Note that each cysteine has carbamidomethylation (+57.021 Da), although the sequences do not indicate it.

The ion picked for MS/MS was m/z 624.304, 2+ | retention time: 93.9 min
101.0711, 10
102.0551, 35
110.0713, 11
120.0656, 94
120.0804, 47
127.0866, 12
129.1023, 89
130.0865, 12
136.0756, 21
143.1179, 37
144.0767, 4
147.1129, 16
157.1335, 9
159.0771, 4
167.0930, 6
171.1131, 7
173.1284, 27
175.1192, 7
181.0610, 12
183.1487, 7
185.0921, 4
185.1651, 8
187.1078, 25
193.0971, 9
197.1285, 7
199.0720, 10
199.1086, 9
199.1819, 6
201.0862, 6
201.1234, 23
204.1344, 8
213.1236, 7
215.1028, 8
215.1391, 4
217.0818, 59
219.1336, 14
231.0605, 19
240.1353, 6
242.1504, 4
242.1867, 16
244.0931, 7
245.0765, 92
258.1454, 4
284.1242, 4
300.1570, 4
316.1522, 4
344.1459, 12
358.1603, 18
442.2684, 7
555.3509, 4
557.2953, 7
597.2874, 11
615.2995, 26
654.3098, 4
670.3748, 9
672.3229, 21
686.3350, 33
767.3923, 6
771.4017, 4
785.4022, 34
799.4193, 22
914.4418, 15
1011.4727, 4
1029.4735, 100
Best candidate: DELKEALDDVT (confidence 99%)
Modifications: none | Bonds covered: 8 of 10 | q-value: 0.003 | Source protein: Insulin-degrading enzyme (IDE, P14735) | Species: Homo sapiens | Order not shown by the fragments: D1-E2, K4-E5
Labelled peaks:
m/z 120.0656: y1 +T
m/z 219.1336: y2 +V
m/z 245.0765: b2 +DE
m/z 358.1603: b3 +L
m/z 615.2995: b5 +KE
m/z 686.3350: b6 +A
m/z 799.4193: b7 +L
m/z 914.4418: b8 +D
m/z 1029.4735: b9 +D
m/z 102.0551: y1-18
m/z 201.1234: y2-18
m/z 316.1522: y3-18
m/z 597.2874: b5-18
m/z 217.0818: a2
m/z 187.1078: internal DV-28
m/z 201.0862: internal EA
m/z 215.1028: internal DV
m/z 231.0605: internal DD
m/z 240.1353: internal KE-18
m/z 242.1867: internal LK
m/z 258.1454: internal KE
m/z 300.1570: internal ALD
m/z 344.1459: internal LDD
m/z 442.2684: internal LKEA

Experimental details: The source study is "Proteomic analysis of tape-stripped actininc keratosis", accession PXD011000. Sample origin: Homo sapiens. Tape-stripped stratum corneum; RapiGest extraction with sonication and heating, TCEP reduction, iodoacetamide alkylation, trypsin digestion, Oasis HLB desalting; label-free LC-MS/MS on Q Exactive. Sample conditions: material: skin stratum corneum (tape strip); clinical group: actinic keratosis lesion. Proteins were proteolysed with trypsin. The mass spectrometer used was Q Exactive, with HCD as the fragmentation method.